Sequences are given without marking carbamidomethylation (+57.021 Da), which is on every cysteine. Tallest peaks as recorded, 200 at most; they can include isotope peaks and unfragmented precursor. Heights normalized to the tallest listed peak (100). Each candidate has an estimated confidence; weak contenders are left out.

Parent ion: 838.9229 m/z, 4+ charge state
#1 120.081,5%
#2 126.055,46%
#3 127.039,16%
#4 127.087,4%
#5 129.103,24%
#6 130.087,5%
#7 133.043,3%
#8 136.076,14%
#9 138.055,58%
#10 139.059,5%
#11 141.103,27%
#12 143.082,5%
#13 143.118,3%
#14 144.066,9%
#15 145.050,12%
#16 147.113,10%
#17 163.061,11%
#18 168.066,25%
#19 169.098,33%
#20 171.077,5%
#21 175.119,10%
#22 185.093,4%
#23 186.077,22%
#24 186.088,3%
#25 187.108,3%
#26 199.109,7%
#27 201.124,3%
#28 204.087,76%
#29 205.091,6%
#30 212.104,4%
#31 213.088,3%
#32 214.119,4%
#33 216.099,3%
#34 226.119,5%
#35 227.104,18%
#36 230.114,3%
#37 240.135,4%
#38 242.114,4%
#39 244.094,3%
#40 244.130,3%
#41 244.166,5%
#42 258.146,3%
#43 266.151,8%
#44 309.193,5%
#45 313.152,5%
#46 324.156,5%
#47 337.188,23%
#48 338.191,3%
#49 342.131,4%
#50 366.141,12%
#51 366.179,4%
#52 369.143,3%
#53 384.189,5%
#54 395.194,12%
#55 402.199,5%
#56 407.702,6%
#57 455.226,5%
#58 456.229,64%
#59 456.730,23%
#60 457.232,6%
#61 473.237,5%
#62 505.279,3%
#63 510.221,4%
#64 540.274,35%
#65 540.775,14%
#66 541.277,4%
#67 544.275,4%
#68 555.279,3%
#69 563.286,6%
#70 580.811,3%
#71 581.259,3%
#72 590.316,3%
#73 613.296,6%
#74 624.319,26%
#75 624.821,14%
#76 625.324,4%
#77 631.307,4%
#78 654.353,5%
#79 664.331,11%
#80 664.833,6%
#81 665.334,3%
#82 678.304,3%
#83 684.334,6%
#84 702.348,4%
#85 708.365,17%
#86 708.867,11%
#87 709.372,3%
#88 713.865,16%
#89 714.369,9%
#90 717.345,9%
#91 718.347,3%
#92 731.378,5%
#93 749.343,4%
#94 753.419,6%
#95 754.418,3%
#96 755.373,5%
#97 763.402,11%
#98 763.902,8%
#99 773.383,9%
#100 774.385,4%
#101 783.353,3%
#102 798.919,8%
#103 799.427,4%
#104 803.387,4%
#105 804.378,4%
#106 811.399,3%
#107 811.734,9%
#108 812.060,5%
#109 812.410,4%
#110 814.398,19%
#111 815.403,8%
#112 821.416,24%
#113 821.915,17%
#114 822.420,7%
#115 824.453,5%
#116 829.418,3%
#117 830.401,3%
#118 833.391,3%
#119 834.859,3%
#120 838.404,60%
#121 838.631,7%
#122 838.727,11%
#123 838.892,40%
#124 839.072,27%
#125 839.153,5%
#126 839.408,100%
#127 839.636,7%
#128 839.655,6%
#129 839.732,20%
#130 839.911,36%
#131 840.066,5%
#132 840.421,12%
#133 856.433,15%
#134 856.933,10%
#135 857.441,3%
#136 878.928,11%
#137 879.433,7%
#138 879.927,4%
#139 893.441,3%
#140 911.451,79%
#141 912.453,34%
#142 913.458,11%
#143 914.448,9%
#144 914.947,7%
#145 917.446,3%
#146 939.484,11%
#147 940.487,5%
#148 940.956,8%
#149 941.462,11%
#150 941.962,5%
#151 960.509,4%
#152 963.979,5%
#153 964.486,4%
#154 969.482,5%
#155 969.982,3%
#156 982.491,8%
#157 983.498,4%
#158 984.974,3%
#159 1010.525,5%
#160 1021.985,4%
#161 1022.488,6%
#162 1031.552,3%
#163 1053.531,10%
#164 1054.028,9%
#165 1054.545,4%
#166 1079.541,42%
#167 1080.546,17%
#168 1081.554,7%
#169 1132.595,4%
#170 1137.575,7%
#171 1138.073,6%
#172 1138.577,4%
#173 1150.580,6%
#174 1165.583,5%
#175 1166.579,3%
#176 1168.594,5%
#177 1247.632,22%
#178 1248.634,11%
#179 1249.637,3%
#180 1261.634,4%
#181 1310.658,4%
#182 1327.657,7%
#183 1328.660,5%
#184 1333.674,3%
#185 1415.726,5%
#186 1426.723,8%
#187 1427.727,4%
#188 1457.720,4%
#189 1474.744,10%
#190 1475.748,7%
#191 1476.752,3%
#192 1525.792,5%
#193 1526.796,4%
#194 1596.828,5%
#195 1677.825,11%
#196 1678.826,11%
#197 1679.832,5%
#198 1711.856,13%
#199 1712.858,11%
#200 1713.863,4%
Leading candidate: AASTAAASAAPAKEEVVADPEPAPAPAPPPQESEK
Confidence: 99%
Explained intensity: 55%
Bond coverage: 22 of 34
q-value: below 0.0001
Observed mass: 3351.662 Da
Residues the ladder does not order: T4-A5, P11-E15, P20-E21, P22-A23, P30-E34
What each peak is: 129.103 -> y1-H2O; 130.087 -> y1-NH3; 141.103 -> int. AP-CO; 143.082 -> b2; 147.113 -> y1; 169.098 -> int. AP; 185.093 -> int. DP-CO; 199.109 -> int. PE-CO; 212.104 -> b3-H2O; 213.088 -> int. DP; 214.119 -> int. AAA; 226.119 -> int. PQ; 227.104 -> int. PE; 230.114 -> b3; 240.135 -> int. AAP; 244.130 -> int. TAA; 258.146 -> y2-H2O; 266.151 -> int. PAP; 313.152 -> b4-H2O; 324.156 -> int. PEP; 337.188 -> int. PAPA; 338.191 -> int. PAPA iso1; 342.131 -> int. DPE; 384.189 -> b5-H2O; 395.194 -> int. PEPA; 402.199 -> b5; 407.702 -> y7(2+); 455.226 -> b6-H2O; 456.229 -> y8(2+); 456.730 -> y8(2+) iso1; 457.232 -> int. EEVV; 473.237 -> b6; 505.279 -> int. PAPAPA; 540.274 -> y10(2+); 540.775 -> y10(2+) iso1; 541.277 -> y10(2+) iso2; 544.275 -> b7; 555.279 -> int. PAKEE; 563.286 -> int. PEPAPA; 613.296 -> b8-H2O; 624.319 -> y12(2+); 624.821 -> y12(2+) iso1; 625.324 -> y12(2+) iso2; 631.307 -> b8; 654.353 -> int. PAKEEV; 664.331 -> b15(2+); 664.833 -> b15(2+) iso1; 665.334 -> b15(2+) iso2; 684.334 -> b9-H2O; 702.348 -> b9; 708.365 -> y14(2+); 708.867 -> y14(2+) iso1; 709.372 -> y14(2+) iso2; 713.865 -> b16(2+); 714.369 -> b16(2+) iso1; 717.345 -> y6; 718.347 -> y6 iso1; 755.373 -> b10-H2O; 763.402 -> b17(2+); 763.902 -> b17(2+) iso1; 773.383 -> b10; 774.385 -> b10 iso1; 798.919 -> b18(2+); 799.427 -> b18(2+) iso1; 812.410 -> y16-H2O(2+); 814.398 -> y7; 815.403 -> y7 iso1; 821.416 -> y16(2+); 821.915 -> y16(2+) iso1; 822.420 -> y16(2+) iso2; 856.433 -> b19(2+); 856.933 -> b19(2+) iso1; 857.441 -> b19(2+) iso2; 878.928 -> y17(2+); 879.433 -> y17(2+) iso1; 879.927 -> y17(2+) iso2; 893.441 -> y8-H2O; 911.451 -> y8; 912.453 -> y8 iso1; 913.458 -> y8 iso2; 914.448 -> y18(2+); 914.947 -> y18(2+) iso1; 963.979 -> y19(2+); 964.486 -> y19(2+) iso1; 969.482 -> b21(2+); 969.982 -> b21(2+) iso1; 982.491 -> y9; 983.498 -> y9 iso1; 1053.531 -> b23(2+); 1054.028 -> b23(2+) iso1; 1079.541 -> y10; 1080.546 -> y10 iso1; 1081.554 -> y10 iso2; 1137.575 -> b25(2+); 1138.073 -> b25(2+) iso1; 1138.577 -> b25(2+) iso2; 1150.580 -> y11; 1247.632 -> y12; 1248.634 -> y12 iso1; 1249.637 -> y12 iso2; 1261.634 -> b28-NH3(2+); 1327.657 -> b15; 1328.660 -> b15 iso1; 1415.726 -> y14; 1426.723 -> b16; 1427.727 -> b16 iso1; 1525.792 -> b17; 1526.796 -> b17 iso1; 1596.828 -> b18; 1711.856 -> b19; 1712.858 -> b19 iso1; 1713.863 -> b19 iso2

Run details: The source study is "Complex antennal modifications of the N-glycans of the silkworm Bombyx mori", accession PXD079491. Source organism: Bombyx mori. Conditions of this sample: extract: HILIC glycopeptide enrichment, trypsin in-solution digest. Digestion protease: trypsin. Which instrument and fragmentation? Q Exactive HF and HCD.